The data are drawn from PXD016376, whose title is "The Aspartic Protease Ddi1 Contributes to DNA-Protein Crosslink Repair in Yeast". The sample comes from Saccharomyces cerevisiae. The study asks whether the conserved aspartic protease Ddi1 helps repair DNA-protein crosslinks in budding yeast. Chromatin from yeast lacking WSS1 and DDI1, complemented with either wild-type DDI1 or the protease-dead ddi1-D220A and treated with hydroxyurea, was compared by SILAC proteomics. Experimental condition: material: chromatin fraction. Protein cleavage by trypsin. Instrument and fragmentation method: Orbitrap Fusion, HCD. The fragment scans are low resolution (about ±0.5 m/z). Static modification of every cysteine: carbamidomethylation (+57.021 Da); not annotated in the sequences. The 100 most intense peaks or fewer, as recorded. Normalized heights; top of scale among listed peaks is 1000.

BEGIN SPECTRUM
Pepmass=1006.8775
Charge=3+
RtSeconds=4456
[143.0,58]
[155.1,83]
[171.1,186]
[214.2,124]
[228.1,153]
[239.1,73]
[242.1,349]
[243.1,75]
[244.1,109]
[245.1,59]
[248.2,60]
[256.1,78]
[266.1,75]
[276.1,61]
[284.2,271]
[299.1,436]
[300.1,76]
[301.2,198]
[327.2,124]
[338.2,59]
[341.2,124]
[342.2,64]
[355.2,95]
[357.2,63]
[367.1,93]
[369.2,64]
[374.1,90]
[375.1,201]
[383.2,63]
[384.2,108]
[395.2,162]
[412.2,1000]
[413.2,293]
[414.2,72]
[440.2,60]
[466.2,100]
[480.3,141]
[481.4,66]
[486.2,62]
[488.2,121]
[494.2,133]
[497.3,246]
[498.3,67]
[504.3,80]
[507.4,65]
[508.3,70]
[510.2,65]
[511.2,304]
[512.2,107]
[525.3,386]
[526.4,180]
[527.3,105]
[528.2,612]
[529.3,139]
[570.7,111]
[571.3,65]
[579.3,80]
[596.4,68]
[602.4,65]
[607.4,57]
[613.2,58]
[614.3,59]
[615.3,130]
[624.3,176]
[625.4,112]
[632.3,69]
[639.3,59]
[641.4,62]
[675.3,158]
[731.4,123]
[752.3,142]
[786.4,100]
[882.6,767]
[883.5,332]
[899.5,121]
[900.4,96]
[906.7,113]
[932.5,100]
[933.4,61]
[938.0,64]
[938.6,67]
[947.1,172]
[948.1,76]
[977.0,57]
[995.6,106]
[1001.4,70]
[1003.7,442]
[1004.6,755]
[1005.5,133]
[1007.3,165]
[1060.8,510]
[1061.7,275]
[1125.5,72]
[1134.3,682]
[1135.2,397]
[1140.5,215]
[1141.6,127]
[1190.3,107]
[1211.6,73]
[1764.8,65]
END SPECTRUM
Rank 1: IGLQIVQFINEPSAALLAHAEQFPFEK(+8)
Conf.: 0.99
Close rivals: none close
Calculated mass: 3017.6106 Da | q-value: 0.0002 | From protein: Ribosome-associated complex subunit SSZ1 (SSZ1, P38788) | Protein positions: 164-190 | Order not fixed by the main ion series: I1-G2, L3-Q4, P12-L17, H19-A20, E21-Q22, P24-E26
Explained peaks: 155.1: y_1 | 171.1: b_2 | 284.2: y_2 or b_3 | 338.2: y_5^2+ | 384.2: a_4 | 395.2: b_4-NH3 | 412.2: b_4 | 497.3: a_5 | 507.4: b_5-H2O | 508.3: b_5-NH3 | 510.2: y_4-H2O | 511.2: y_4-NH3 | 512.2: y_4-NH3 M+1 | 525.3: b_5 | 526.4: b_5 M+1 | 528.2: y_4 | 529.3: y_4 M+1 | 596.4: a_6 | 607.4: b_6-NH3 | 624.3: b_6 | 675.3: y_5 | 752.3: b_7 | 786.4: y_6-NH3 | 882.6: y_16^2+ | 899.5: b_8 | 932.5: y_7 | 933.4: y_7 M+1 | 938.0: y_17-H2O^2+ | 947.1: y_17^2+ | 1003.7: y_18^2+ | 1060.8: y_19^2+ | 1134.3: y_20^2+ | 1140.5: y_9 | 1141.6: y_9 M+1 | 1211.6: y_10